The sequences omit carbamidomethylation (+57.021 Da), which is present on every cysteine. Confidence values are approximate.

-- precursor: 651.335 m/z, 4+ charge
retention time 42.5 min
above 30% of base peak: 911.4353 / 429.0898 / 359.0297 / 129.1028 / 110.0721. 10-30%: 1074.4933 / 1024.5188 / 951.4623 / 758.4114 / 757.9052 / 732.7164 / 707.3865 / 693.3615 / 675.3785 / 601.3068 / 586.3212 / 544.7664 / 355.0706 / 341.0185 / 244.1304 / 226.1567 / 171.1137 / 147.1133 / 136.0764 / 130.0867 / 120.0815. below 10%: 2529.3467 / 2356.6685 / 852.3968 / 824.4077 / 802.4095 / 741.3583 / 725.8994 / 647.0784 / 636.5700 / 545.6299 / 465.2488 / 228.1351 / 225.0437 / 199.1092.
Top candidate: TPKDFFTNHTLVLHVARSEM[+15.9949]DK, 0.90
Theoretical neutral mass: 2601.3010 Da; Backbone bonds with an ion: 8 of 21; Observed mass: 2601.311 Da; Residues the ladder does not order: T1-P2, K3-N8, L11-V12, H14-V15, A16-D21
Assignments: 110.0721 Imm-H, 120.0815 Imm-F, 129.1028 y1-H2O, 130.0867 y1-NH3, 147.1133 y1, 171.1137 a2, 199.1092 b2, 244.1304 y2-H2O, 544.7664 b9++, 601.3068 y10++, 647.0784 precursor-NH3++++, 707.3865 y12++, 757.9052 b13++, 758.4114 b13++ isotope, 852.3968 y7, 951.4623 b8, 1024.5188 y9-CH4SO

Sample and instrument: The sample analysed here came from Homo sapiens. Proteins were subjected to digestion with trypsin. The fragmentation method was HCD.